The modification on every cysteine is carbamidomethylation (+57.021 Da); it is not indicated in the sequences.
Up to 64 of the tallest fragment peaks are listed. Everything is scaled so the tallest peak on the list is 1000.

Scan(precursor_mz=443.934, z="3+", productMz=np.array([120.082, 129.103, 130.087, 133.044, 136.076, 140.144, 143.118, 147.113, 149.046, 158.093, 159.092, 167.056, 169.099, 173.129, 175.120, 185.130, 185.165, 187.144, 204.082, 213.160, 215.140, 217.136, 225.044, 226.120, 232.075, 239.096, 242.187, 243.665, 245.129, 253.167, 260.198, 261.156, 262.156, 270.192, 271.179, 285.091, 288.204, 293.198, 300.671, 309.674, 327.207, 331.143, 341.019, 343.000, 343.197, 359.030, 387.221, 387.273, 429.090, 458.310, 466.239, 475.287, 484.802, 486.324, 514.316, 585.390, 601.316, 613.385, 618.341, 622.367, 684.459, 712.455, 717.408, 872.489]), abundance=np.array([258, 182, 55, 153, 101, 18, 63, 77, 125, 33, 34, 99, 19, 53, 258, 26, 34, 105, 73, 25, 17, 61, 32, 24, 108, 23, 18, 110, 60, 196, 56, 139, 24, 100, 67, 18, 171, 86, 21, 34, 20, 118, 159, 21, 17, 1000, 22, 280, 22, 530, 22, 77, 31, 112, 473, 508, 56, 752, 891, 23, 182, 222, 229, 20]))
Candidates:
* IRPFVVCAVLR - very strong, 99%
Mods: only the fixed ones; Formula: C61H104N18O13S; Theoretical neutral mass: 1328.7751 Da; Explained intensity: 67%; Bonds covered: 8 of 10; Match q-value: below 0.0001; Stretches of unproven order: I1-R2, P3-F4
Ions assigned: y1 = 175.120 | y2 = 288.204 | y3 = 387.273 | y4 = 458.310 | y5 = 618.341 | y5++ = 309.674 | y6 = 717.408 | b2 = 270.192 | b4 = 514.316 | b5 = 613.385 | b6 = 712.455 | b7 = 872.489 | y1-NH3 = 158.093 | y2-NH3 = 271.179 | y5-NH3 = 601.316 | b2-NH3 = 253.167 | a4 = 486.324 | a5 = 585.390 | a6 = 684.459 | internal-VL-CO = 185.165 | internal-CA-CO = 204.082 | internal-VL = 213.160 | internal-PF-CO = 217.136 | internal-CA = 232.075 | internal-PF = 245.129 | internal-VCA = 331.143 | F immonium = 120.082 | C(cam) immonium = 133.044

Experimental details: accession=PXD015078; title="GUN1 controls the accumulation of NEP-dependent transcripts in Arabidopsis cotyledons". The sample derives from Arabidopsis thaliana. Recorded for this sample: strain: Col-0; genotype: wild type; material: seedlings (cotyledons); treatment: none (no lincomycin); time: 6 days after sowing; extract: soluble protein fraction. Digestion enzyme: trypsin. Instrument: Q Exactive.